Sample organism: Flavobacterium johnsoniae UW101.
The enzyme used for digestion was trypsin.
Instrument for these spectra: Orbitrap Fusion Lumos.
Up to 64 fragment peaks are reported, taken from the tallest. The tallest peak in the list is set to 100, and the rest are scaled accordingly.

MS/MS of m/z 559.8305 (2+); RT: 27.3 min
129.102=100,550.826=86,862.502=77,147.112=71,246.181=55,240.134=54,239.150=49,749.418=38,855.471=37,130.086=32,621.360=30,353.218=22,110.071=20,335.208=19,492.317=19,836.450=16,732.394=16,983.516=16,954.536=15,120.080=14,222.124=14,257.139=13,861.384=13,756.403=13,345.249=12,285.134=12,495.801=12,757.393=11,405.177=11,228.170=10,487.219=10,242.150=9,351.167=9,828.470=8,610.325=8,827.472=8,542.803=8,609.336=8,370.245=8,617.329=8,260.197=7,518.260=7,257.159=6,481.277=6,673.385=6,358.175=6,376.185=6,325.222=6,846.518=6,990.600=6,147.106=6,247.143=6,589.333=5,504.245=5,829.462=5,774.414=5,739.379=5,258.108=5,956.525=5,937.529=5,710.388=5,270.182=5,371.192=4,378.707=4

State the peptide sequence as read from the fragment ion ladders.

At charge 2+, a precursor m/z of 559.8305 gives a neutral mass of 1117.646 Da.

y ions in order from the C-terminus, measured from water plus a proton (19.018):
y1 147.112: +128.094 = K
y2 246.181: +99.069 = V
y3 345.249: +99.068 = V
y4 492.317: +147.068 = F
y5 621.360: +129.043 = E
y6 749.418: +128.058 = Q
y7 862.502: +113.084 = L/I
y8 990.600: +128.098 = K
Last y ion to whole peptide (MH+): 128.05 = Q

Beginning at a proton (1.007), read the b ions from the N-terminus:
b2 257.159: +256.152 = a gap that may be K + Q (this step gives no order)
b3 370.245: +113.086 = L/I
b ion 774.414: +404.169 = an unassigned stretch
Subtract the last b ion from the whole peptide (MH+, less water): 326.23 = an unassigned stretch

QKLQEFVVK matches; calculated mass 1117.650 Da. The ladders do not distinguish L from I.

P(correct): 99%
Interpreted peaks: {"y1": 147.112, "y2": 246.181, "y3": 345.249, "y4": 492.317, "y5": 621.360, "y6": 749.418, "y7": 862.502, "y8": 990.600, "y8(2+)": 495.801, "b2": 257.159, "b3": 370.245, "b6": 774.414, "y1-H2O": 129.102, "y1-NH3": 130.086, "y2-H2O": 228.170, "y6-NH3": 732.394, "b2-H2O": 239.150, "b2-NH3": 240.134, "b3-NH3": 353.218, "b4-NH3": 481.277, "b5-H2O": 609.336, "b6-H2O": 756.403, "b6-NH3": 757.393, "b6-H2O(2+)": 378.707, "b7-H2O": 855.471, "b8-H2O": 954.536, "precursor-H2O(2+)": 550.826, "int. LQ": 242.150, "int. FV": 247.143, "int. QE": 258.108, "int. EFV-H2O": 358.175, "int. LQE": 371.192, "int. EFV": 376.185, "int. QEF": 405.177, "int. QEFV": 504.245, "int. LQEF": 518.260, "immonium F": 120.080}
Apparently also in the isolation window: HFYVQGELK [z=2] - y2 260.197, b2 285.134, y6 673.385, y7 836.450, b7 861.384, y8 983.516